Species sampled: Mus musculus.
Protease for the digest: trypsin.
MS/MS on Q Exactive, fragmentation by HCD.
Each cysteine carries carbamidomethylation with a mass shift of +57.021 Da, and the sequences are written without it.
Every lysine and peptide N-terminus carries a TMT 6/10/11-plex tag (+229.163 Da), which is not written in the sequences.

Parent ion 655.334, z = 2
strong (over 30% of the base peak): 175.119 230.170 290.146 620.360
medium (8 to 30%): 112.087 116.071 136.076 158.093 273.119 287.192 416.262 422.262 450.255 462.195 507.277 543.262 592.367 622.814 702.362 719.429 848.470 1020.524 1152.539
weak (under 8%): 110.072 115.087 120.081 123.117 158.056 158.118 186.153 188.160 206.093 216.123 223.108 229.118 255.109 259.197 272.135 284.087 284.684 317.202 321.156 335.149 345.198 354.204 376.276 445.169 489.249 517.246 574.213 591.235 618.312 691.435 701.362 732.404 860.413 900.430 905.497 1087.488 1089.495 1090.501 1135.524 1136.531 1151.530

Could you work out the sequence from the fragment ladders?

The precursor, m/z 655.334 with charge state 2+, has neutral mass 1308.653 Da.

Start at 19.018 (water plus a proton) and follow the y series from the C-terminus:
y1 175.119: +156.101 = R
y2 290.146: +115.027 = D
y4 462.195: +172.049 = a gap that could be D + G
y5 591.235: +129.040 = E
y? 860.413: +269.178 = a gap that could be L/I + R
From the final y ion to the full peptide (MH+): 449.25 = a gap that could be G + Y, after taking off the terminal +229.16

b-ion ladder, read starting at the N-terminus, from a single proton (1.007):
b1 287.192: +286.185 = G with the terminal +229.16
b2 450.255: +163.063 = Y
b3 507.277: +57.022 = G
b4 620.360: +113.083 = L/I
b5 719.429: +99.069 = V
b6 848.470: +129.041 = E
b7 905.497: +57.027 = G
b8 1020.524: +115.027 = D
From the last b ion to the whole peptide (MH+, less water): 271.13 = a gap that could be D + R

The matched sequence, GYGLVEGDDR, has a theoretical mass of 1308.651 Da. The ladders do not distinguish L from I.

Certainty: 0.99
Interpreted peaks:
ion	m/z
immonium R-NH3	112.087
immonium Y	136.076
y1-NH3	158.093
y1	175.119
internal VE	229.118
tag ion	230.170
a1	259.197
y2-H2O	272.135
y2-NH3	273.119
b1	287.192
y2	290.146
a2	422.262
y4-NH3	445.169
b2	450.255
y4	462.195
b3	507.277
y5-NH3	574.213
y5	591.235
a4	592.367
b4	620.360
a5	691.435
b5	719.429
b6	848.470
y8	860.413
b7	905.497
b8	1020.524